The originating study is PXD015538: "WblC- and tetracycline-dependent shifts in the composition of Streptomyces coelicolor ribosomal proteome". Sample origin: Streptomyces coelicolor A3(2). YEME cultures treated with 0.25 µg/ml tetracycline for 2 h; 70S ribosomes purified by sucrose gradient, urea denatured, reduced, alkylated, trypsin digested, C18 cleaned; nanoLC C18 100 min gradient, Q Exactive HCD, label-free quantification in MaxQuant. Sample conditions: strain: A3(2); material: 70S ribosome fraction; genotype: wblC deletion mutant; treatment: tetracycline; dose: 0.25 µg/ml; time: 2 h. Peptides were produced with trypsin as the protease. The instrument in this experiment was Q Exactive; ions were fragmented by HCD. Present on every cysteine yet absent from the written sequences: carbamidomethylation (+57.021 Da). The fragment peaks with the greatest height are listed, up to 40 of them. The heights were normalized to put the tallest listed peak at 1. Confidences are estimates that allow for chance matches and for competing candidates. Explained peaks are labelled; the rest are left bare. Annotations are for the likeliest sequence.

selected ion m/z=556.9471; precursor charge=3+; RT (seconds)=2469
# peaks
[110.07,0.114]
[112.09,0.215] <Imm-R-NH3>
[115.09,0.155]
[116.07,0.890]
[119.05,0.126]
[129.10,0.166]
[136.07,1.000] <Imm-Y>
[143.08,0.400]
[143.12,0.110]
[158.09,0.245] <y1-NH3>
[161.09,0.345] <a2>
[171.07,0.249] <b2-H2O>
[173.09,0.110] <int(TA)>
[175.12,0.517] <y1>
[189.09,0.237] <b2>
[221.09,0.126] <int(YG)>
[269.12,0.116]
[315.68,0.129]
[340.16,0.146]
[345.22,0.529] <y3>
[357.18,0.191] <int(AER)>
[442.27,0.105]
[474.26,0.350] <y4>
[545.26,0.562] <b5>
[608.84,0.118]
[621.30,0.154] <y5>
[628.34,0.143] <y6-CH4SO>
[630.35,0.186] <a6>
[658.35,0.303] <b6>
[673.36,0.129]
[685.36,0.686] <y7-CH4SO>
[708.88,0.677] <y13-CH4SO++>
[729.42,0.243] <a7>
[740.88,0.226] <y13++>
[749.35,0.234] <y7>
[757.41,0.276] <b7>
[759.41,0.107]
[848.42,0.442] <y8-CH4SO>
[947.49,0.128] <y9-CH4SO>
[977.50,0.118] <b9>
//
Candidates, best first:
- STAERIVYGAM[+15.9949]EGLR (prob. 99%)
Monoisotopic mass: 1667.8301 Da
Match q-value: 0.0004
Source protein: Small ribosomal subunit protein uS7 (rspG, Q9L0K4)
Precursor neutral mass: 1667.819 Da